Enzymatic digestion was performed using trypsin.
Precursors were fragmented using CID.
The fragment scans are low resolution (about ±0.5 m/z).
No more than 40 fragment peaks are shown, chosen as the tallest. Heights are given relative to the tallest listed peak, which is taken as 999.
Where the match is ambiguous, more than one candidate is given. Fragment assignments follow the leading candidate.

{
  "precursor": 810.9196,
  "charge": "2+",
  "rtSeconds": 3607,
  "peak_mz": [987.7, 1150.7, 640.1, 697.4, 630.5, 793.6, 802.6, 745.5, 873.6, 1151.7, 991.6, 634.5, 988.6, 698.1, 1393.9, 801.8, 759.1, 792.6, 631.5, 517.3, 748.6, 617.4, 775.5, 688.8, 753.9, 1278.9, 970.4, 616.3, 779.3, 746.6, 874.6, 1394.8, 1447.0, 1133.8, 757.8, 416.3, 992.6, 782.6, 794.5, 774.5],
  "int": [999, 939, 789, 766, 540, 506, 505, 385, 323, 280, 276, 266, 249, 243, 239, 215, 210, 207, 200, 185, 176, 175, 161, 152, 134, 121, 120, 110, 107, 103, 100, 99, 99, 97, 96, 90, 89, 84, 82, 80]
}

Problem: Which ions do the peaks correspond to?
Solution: 416.3 (y3 +QIR), 517.3 (y4 +T), 630.5 (y5 +L), 745.5 (y6 +D), 873.6 (y7 +Q), 987.7 (y8 +N), 1150.7 (y9 +Y), 1278.9 (y10 +K), 640.1 (y10 2+), 1393.9 (y11 +D), 697.4 (y11 2+), 634.5 (b5), 748.6 (b6 +N), 991.6 (b8 +QD), 1447.0 (b12), 1133.8 (y9-NH3), 616.3 (b5-H2O), 617.4 (b5-NH3), 631.5 (y5 13C), 746.6 (y6 13C), 874.6 (y7 13C), 988.6 (y8 13C), 992.6 (b8 13C), 1151.7 (y9 13C), 1394.8 (y11 13C)

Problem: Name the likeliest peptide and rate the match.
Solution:
* NIDKYNQDLTQIR: 0.99

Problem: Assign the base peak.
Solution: m/z 987.7 is labelled y8, which refers to the last 8 residues (NQDLTQIR), charge 1+.

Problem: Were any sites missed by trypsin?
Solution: Number missed: 1, directly after K4.

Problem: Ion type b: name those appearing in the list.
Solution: b5, b6, b8 and b12.

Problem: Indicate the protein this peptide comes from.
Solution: Peptide chain release factor 2 (prfB, Q99VM1), residues 9 to 21.